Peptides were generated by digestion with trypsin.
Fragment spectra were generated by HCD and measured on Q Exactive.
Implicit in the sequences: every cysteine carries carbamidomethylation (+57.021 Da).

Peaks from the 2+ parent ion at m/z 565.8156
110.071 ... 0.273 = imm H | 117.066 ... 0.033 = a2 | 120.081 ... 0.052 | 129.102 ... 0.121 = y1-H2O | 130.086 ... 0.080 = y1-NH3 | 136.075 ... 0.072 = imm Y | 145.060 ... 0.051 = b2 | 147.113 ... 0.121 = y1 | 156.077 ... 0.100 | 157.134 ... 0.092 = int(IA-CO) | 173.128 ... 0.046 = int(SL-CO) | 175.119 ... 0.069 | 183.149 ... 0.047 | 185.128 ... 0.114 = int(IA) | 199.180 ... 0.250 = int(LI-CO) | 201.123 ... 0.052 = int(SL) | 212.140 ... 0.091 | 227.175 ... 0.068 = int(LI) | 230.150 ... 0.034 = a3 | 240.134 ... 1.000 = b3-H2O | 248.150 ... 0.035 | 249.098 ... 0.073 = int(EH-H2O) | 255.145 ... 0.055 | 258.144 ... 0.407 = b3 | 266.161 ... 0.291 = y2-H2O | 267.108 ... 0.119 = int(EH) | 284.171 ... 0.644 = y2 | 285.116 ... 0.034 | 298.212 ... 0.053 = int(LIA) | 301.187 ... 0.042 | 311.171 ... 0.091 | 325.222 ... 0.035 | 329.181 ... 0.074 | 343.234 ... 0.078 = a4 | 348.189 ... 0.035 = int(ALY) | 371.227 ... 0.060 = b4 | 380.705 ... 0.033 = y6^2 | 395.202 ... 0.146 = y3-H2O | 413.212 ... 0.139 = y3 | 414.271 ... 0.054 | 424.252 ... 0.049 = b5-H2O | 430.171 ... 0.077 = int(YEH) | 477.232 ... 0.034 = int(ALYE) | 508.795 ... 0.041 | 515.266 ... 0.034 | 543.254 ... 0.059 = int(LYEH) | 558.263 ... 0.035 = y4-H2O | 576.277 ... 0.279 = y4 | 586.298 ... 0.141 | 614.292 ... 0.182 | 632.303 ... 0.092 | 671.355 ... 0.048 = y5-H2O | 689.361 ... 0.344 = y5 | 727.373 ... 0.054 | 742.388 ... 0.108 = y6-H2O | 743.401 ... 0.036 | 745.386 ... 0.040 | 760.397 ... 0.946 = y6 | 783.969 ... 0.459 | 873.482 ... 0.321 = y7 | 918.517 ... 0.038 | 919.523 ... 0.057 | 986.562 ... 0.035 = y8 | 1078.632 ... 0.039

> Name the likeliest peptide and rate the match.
{"GSLIALYEHK": "near certain, 99%"}

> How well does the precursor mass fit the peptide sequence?
Theory gives m/z 565.8139; the error is then +3.1 ppm.

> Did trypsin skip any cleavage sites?
Missed sites: 0.